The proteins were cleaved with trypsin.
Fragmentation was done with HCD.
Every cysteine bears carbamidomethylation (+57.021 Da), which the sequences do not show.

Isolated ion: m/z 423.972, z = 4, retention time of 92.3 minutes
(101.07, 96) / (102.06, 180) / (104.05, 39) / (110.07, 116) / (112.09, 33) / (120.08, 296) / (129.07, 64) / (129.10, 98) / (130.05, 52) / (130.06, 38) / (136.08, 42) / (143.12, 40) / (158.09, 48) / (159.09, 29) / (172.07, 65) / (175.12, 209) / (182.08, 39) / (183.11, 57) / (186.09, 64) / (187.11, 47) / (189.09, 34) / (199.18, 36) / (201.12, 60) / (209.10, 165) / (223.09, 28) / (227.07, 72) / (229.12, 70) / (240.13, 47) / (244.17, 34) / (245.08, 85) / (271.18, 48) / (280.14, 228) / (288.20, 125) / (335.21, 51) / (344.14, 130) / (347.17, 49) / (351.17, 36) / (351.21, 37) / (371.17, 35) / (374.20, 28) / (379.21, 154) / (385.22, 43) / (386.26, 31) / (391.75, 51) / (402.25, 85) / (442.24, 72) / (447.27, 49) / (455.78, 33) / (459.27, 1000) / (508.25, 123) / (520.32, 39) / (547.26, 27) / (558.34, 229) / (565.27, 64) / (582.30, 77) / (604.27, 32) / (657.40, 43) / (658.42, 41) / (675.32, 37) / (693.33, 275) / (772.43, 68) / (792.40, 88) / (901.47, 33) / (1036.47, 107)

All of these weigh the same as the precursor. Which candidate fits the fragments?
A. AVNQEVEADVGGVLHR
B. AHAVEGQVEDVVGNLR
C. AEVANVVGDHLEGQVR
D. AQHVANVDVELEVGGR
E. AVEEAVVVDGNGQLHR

Final answer: B, AHAVEGQVEDVVGNLR. Matched b and y ions: 2 for A, 17 for B, 3 for C, 1 for D and 2 for E.

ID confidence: very strong
Assigned peaks:
y_1: 175.12
y_2: 288.20
y_3: 402.25
y_4: 459.27
y_5: 558.34
y_6: 657.40
y_7: 772.43
y_8: 901.47
b_2: 209.10
b_3: 280.14
b_4: 379.21
b_5: 508.25
b_6: 565.27
b_7: 693.33
b_7²⁺: 347.17
b_8: 792.40
b_10: 1036.47
y_1-NH3: 158.09
y_2-NH3: 271.18
y_3-NH3: 385.22
y_4-NH3: 442.24
b_6-H2O: 547.26
b_7-H2O: 675.32
a_4: 351.21
internal GN: 172.07
internal GQ: 186.09
internal VE-CO: 201.12
internal ED-H2O: 227.07
internal VE: 229.12
internal ED: 245.08
internal VED: 344.14
imm(Q): 101.07
imm(E): 102.06
imm(H): 110.07
imm(R-NH3): 112.09